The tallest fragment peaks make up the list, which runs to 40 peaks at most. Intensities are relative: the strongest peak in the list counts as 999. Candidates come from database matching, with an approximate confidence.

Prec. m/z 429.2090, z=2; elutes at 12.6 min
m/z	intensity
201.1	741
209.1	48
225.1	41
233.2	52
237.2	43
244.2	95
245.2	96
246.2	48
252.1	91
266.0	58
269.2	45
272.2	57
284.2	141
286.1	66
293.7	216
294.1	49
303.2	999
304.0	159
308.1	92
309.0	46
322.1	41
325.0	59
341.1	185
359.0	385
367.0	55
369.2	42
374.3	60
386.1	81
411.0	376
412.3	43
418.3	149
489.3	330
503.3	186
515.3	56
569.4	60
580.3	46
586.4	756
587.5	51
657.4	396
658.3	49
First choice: AEAPADQR
Est. probability: 99%
Formula: C34H56N12O14
Theoretical neutral mass: 856.4039 Da
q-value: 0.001
Source protein: Coiled-coil domain-containing protein 8 (CCDC8, Q9H0W5)
Residues: 369-376
Organism: Homo sapiens
Order not fixed by the main ion series: A1-E2, Q7-R8
Fragment assignments:
y2: 303.2
y3: 418.3
y4: 489.3
y4²⁺: 245.2
y5: 586.4
y5²⁺: 293.7
y6: 657.4
b2: 201.1
b3: 272.2
b4: 369.2
y2-NH3: 286.1
y5-NH3: 569.4
a3: 244.2
y5 M+1: 587.5
y6 M+1: 658.3

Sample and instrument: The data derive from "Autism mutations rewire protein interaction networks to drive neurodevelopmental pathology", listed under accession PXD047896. Organism of origin: Homo sapiens. The sample: method: Orbitrap Fusion Lumos, label-free. The peptides come from proteins digested with trypsin. The peptide ions were fragmented by HCD. MS2 resolution: low (0.5 m/z tolerance).